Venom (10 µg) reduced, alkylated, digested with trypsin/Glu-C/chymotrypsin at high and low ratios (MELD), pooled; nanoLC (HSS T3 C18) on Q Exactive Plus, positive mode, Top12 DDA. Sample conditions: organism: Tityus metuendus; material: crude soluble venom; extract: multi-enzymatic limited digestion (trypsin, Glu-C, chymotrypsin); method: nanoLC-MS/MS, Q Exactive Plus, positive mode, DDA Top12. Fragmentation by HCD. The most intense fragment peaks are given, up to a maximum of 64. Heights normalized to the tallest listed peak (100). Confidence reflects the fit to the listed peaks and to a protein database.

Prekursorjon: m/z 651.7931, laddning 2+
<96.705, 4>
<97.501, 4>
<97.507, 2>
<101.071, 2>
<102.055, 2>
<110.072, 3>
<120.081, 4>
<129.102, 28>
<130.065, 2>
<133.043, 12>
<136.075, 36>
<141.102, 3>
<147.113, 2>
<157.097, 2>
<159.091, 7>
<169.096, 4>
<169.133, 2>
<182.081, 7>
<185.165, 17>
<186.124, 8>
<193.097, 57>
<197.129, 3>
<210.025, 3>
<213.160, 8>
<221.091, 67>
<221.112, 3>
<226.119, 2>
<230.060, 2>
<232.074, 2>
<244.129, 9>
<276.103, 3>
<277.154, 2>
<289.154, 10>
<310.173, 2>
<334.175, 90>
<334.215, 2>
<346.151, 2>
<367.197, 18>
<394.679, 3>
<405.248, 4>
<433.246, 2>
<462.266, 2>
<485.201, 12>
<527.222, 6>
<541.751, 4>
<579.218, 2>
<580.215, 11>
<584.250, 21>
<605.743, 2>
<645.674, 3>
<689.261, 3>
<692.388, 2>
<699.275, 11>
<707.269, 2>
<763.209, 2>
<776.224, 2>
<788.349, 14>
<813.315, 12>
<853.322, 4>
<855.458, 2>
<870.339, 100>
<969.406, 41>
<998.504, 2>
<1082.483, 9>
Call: GYLVGNDGCKYN
How sure: 0.99
Mods: none
Theoretical neutral mass: 1301.5710 Da
Error: +0.5 ppm
Matched intensity: 74%
Cleavages seen: 7 of 11
Precursor neutral mass: 1301.572 Da
Peak labels:
| m/z | ion |
|---|---|
| 129.102 | internal-VG-CO |
| 136.075 | immonium Y |
| 157.097 | internal-VG |
| 185.165 | internal-LV-CO |
| 193.097 | a(2) |
| 213.160 | internal-LV |
| 221.091 | b(2) |
| 277.154 | internal-YL |
| 334.175 | b(3) |
| 405.248 | a(4) |
| 433.246 | b(4) |
| 485.201 | y(9)²⁺ |
| 527.222 | y(4) |
| 541.751 | y(10)²⁺ |
| 584.250 | y(5) |
| 699.275 | y(6) |
| 813.315 | y(7) |
| 853.322 | y(8)-NH3 |
| 870.339 | y(8) |
| 969.406 | y(9) |
| 1082.483 | y(10) |